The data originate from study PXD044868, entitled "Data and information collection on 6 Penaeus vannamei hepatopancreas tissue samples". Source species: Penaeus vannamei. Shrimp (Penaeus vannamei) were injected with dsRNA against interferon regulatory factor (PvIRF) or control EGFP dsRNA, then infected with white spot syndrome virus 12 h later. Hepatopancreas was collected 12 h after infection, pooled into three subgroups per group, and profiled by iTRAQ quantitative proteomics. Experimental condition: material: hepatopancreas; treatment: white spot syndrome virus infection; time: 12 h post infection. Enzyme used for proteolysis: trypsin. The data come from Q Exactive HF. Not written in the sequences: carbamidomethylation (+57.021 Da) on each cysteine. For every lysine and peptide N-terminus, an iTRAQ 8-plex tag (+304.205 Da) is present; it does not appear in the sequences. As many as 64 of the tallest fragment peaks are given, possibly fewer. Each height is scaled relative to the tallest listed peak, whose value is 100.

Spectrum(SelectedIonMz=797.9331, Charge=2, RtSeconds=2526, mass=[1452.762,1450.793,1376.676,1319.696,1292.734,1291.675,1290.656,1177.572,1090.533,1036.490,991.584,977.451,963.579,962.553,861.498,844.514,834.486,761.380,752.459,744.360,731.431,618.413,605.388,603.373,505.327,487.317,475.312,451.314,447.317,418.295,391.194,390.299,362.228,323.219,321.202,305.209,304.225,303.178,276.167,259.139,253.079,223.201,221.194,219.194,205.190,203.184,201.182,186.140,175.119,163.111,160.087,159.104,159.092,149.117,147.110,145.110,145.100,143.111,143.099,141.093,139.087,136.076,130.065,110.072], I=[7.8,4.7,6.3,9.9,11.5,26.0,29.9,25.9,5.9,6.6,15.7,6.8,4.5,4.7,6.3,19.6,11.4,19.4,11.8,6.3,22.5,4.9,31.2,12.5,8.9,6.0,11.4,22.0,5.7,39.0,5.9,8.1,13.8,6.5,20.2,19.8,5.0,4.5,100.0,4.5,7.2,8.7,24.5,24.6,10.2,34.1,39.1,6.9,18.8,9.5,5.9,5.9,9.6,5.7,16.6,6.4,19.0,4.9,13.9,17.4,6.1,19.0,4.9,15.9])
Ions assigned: y1 +R at 175.12, y2 +T at 276.17, y3 +D at 391.19, y6 +QLE at 761.38, y8 +TN(+0.98) at 977.45, y9 +L at 1090.53, y10 +S at 1177.57, b1 +L at 418.30, b2 +S at 505.33, b3 +L at 618.41, b5 +TN(+0.98) at 834.49, b6 +Q at 962.55, b9 +LED at 1319.70, y2-NH3 at 259.14, y6-NH3 at 744.36, b2-H2O at 487.32, a1 at 390.30
First choice: LSLTN(+0.98)QLEDTR - 0.98
Modifications: deamidation on N5
Molecular formula: C60[13C]7H115N18[15N]O25
Matched intensity: 31%
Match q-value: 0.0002
Precursor neutral mass: 1593.852 Da